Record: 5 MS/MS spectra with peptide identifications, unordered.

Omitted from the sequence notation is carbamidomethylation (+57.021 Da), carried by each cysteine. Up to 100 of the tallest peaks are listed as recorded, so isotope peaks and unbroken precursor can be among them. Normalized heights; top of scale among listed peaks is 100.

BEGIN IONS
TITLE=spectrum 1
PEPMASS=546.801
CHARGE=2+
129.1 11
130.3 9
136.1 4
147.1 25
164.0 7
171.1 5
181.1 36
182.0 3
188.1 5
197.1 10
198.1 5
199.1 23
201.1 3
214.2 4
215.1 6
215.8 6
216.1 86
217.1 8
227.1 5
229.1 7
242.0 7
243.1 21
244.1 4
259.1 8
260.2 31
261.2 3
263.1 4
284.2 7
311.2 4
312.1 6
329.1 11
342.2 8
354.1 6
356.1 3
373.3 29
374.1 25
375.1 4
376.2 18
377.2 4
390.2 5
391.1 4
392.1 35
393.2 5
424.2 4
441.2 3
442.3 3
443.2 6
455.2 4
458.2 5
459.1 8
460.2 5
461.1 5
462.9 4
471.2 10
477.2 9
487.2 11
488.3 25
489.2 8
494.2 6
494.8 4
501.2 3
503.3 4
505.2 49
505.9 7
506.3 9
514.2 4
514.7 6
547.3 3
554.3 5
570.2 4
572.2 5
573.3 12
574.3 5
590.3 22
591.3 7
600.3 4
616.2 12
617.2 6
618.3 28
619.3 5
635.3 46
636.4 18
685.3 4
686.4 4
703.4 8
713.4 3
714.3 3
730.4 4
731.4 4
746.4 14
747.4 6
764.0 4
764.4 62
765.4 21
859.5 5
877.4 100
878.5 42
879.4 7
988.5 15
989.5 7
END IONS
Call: SQLEFDLLK
Match probability: 0.99
Other contenders: none close
Modifications: none
Backbone bonds with an ion: 7 of 8
Organism: Trichodesmium erythraeum
Order not fixed by the main ion series: S1-Q2
Annotation: y1 147.1; y2 260.2; y3 373.3; y4 488.3; y5 635.3; y6 764.4; y7 877.4; b2 216.1; b3 329.1; b4 458.2; y1-H2O 129.1; y2-NH3 243.1; y4-NH3 471.2; y5-NH3 618.3; y6-H2O 746.4; y7-H2O 859.5; y8-NH3 988.5; b2-NH3 199.1; b3-H2O 311.2; b3-NH3 312.1; b4-NH3 441.2; b6-NH3 703.4; a2 188.1; y4 isotope 489.2; y5-NH3 isotope 619.3; y5 isotope 636.4; y6 isotope 765.4; y7 isotope 878.5; y8-NH3 isotope 989.5

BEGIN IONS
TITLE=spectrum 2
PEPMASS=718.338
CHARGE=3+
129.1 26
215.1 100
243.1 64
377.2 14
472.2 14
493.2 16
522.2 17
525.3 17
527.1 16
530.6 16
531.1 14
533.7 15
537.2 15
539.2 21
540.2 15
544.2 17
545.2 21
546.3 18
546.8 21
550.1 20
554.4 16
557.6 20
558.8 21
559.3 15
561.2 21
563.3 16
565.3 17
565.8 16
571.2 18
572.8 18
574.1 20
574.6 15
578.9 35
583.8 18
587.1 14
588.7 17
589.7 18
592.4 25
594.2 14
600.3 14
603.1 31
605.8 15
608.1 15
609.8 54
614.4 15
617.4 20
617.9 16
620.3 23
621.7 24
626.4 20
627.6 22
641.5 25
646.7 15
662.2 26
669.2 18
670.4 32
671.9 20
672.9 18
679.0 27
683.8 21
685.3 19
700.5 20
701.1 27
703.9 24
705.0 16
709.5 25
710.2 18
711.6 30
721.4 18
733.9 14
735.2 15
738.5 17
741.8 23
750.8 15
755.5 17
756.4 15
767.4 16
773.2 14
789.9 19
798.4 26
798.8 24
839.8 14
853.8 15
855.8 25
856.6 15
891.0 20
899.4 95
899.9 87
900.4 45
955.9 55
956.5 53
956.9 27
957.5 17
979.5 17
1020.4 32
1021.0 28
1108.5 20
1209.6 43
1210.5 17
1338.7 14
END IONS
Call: LEISDEEKTEEEEKSTEK
Match probability: 0.99
Other contenders: none close
Modifications: none
Backbone bonds with an ion: 11 of 17
Organism: Trichodesmium erythraeum
Order not fixed by the main ion series: D5-E6, E7-K8, K14-S15, T16-K18
Annotation: y3 377.2; y5 592.4; y6 721.4; y8 979.5; y9 1108.5; y10 1209.6; y12^2 733.9; y14^2 855.8; y15^2 899.4; y16^2 955.9; y17^2 1020.4; b2 243.1; y1-H2O 129.1; b10-H2O^2 578.9; a2 215.1; y13^2 or b7-H2O 798.4; y10 isotope 1210.5

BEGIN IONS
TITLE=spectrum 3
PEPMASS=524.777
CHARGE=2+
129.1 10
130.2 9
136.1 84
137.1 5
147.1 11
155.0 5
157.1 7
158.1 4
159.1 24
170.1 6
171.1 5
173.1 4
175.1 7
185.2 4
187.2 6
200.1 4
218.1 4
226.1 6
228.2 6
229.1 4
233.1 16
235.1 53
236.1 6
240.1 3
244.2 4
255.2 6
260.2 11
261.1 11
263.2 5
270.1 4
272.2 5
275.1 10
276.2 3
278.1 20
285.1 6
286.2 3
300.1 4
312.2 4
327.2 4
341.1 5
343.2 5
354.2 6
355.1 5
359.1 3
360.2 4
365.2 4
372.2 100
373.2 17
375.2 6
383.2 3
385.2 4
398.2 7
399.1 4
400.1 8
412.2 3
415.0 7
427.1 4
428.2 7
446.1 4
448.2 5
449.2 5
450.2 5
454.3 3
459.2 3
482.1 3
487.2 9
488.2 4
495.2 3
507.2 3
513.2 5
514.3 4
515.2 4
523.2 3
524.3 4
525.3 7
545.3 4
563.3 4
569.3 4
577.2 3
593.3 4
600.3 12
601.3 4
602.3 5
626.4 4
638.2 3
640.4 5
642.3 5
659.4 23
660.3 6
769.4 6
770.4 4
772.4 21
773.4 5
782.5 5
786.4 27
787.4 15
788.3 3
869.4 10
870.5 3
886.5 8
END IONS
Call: YVWLDPGAK
Match probability: 0.99
Other contenders: none close
Modifications: none
Backbone bonds with an ion: 7 of 8
Organism: Trichodesmium erythraeum
Order not fixed by the main ion series: Y1-V2
Annotation: y1 147.1; y2 218.1; y3 275.1; y4 372.2; y5 487.2; y6 600.3; y7 786.4; b2 263.2; b3 449.2; y1-H2O 129.1; y2-H2O 200.1; b5-H2O 659.4; a2 235.1; imm W 159.1; y4 isotope 373.2; y6 isotope 601.3; b5-H2O isotope 660.3; y7 isotope 787.4

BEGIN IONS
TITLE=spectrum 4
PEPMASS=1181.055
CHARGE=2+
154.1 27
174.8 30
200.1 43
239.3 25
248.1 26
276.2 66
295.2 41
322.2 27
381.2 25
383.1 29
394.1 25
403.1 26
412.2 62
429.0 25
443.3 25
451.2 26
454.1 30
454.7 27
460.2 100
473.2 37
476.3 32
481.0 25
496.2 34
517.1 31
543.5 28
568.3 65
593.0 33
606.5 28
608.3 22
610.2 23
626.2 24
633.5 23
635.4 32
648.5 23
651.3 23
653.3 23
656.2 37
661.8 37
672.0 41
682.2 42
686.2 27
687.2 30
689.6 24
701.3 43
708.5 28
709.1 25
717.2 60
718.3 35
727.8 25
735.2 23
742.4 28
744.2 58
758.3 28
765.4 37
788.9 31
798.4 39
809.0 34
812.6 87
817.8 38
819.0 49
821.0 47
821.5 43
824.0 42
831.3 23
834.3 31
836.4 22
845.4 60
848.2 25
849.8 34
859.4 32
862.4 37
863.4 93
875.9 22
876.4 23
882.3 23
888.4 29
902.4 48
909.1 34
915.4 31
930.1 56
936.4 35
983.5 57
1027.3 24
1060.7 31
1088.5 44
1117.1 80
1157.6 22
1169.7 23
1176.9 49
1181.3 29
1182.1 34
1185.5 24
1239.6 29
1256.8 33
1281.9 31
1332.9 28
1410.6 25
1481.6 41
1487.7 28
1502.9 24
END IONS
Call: GVHCLISDSTNSEVPGFTPSEK
Match probability: 0.90
Other contenders: none close
Modifications: only the fixed ones
Backbone bonds with an ion: 7 of 21
Organism: Trichodesmium erythraeum
Order not fixed by the main ion series: G1-C4, L5-D8, S9-V14, F17-T18, P19-S20, E21-K22
Annotation: y2 276.2; y4 460.2; y6 708.5; y7 765.4; y8 862.4; b4 454.1; b8 882.3; y4-NH3 443.3

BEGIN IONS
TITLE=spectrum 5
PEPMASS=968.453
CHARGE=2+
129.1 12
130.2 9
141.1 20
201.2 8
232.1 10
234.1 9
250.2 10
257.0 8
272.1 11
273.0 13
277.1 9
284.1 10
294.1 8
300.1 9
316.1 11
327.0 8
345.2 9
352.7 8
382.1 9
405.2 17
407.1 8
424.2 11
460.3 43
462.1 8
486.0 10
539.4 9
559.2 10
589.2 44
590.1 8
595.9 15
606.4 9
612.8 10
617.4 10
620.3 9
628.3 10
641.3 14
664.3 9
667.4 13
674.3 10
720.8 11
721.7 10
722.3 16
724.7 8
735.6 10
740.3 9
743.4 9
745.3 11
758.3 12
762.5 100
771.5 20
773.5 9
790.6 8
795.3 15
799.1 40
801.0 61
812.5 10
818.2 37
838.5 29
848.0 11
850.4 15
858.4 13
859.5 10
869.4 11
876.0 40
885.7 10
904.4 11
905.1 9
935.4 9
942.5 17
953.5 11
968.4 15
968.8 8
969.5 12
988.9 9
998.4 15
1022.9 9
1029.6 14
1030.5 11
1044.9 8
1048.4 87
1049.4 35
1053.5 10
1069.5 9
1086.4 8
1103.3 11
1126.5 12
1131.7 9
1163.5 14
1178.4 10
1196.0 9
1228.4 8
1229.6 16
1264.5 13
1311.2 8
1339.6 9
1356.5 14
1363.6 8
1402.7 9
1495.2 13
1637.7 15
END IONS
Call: IWESGVTDPTQFDPESK
Match probability: 0.99
Other contenders: none close
Modifications: none
Backbone bonds with an ion: 9 of 16
Organism: Trichodesmium erythraeum
Order not fixed by the main ion series: I1-W2, E3-G5, P9-T10, F12-D13, P14-E15, S16-K17
Annotation: y2 234.1; y4 460.3; y6 722.3; y7 850.4; y9 1048.4; y10 1163.5; y11 1264.5; y12 1363.6; b2 300.1; b7 773.5; b10 1086.4; y1-H2O 129.1; y3-H2O 345.2; a2 272.1; a7 or y14-H2O^2 745.3; y9 isotope 1049.4

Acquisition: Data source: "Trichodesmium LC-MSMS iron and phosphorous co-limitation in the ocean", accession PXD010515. Derived from Trichodesmium erythraeum IMS101. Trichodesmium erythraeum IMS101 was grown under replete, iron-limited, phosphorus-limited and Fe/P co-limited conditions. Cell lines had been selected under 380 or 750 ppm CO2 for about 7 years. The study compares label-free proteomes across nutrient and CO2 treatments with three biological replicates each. Experimental condition: strain: IMS101. Enzyme used for proteolysis: trypsin. Measured on Orbitrap Fusion. Fragment m/z values are accurate only to about 0.5.